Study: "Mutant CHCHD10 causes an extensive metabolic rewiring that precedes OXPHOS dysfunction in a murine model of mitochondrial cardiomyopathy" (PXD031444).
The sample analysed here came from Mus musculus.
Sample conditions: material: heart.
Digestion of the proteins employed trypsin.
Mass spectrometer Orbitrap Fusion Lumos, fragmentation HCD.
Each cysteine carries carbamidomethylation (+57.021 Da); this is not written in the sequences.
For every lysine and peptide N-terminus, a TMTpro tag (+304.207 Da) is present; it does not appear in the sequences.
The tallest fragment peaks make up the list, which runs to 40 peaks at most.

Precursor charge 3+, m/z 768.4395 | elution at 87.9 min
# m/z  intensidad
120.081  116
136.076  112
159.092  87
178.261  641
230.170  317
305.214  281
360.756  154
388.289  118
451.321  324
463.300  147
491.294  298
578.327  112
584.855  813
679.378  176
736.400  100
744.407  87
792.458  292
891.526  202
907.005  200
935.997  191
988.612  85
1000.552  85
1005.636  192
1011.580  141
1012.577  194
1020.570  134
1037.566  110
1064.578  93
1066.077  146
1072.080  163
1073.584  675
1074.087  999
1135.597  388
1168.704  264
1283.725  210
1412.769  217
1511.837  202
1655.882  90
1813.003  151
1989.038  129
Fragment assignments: 136.08 Y immonium, 159.09 W immonium, 305.21 intact tag, 360.76 y3(2+), 451.32 y1, 463.30 a1, 491.29 b1, 578.33 b2, 584.86 y7(2+), 679.38 b3, 792.46 b4, 891.53 b5, 907.01 y13(2+), 988.61 y6-17, 1005.64 y6, 1020.57 b6, 1135.60 b7, 1168.70 y7, 1283.73 y8, 1412.77 y9, 1511.84 y10, 1813.00 y13
ID: WSTLVEDYGVELRK 99%
Modifications: only the fixed ones
Elemental formula: C93[13C]14H169N21[15N]4O30
Calculated mass: 2302.2818 Da
Precursor mass error: +6.4 ppm
Share of listed intensity explained: 53%
Order taken from the database: G9-E11, L12-R13